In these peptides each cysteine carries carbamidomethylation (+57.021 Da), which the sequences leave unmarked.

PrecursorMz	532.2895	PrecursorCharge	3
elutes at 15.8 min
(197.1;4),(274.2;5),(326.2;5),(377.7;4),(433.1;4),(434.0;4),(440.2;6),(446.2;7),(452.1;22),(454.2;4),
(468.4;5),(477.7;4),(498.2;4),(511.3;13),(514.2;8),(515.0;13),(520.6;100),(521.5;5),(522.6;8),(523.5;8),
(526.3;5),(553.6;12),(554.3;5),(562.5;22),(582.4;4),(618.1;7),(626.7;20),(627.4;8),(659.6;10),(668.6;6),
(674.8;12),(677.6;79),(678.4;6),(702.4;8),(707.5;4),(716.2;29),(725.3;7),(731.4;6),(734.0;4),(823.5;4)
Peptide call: QITEQLQKDHNIK
Match probability: 0.99
Runners-up: n/a
Modified residues: none | Monoisotopic mass: 1593.8475 Da | Bonds covered: 7 of 12 | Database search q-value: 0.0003 | Protein match: Large ribosomal subunit protein bL9 (rplI, P37437) | Precursor neutral mass: 1593.847 Da
What each peak is: 511.3 y4 | 377.7 y6(2+) +KD | 498.2 y8(2+) +LQ | 562.5 y9(2+) +Q | 626.7 y10(2+) +E | 677.6 y11(2+) +T | 452.1 y11(3+) | 734.0 y12(2+) +I | 326.2 b3-NH3 | 454.2 b4-H2O | 823.5 b7-H2O | 553.6 y9-H2O(2+) or y9-NH3(2+)

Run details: The sample is from Bacillus subtilis subsp. subtilis str. 168. Sample details: strain: 168 trp+; material: cells (intracellular proteins); extract: Arg-C digest; method: LTQ Orbitrap Elite, CID. Fragmentation used: CID. Fragment masses are of low resolution, good to about 0.5 m/z.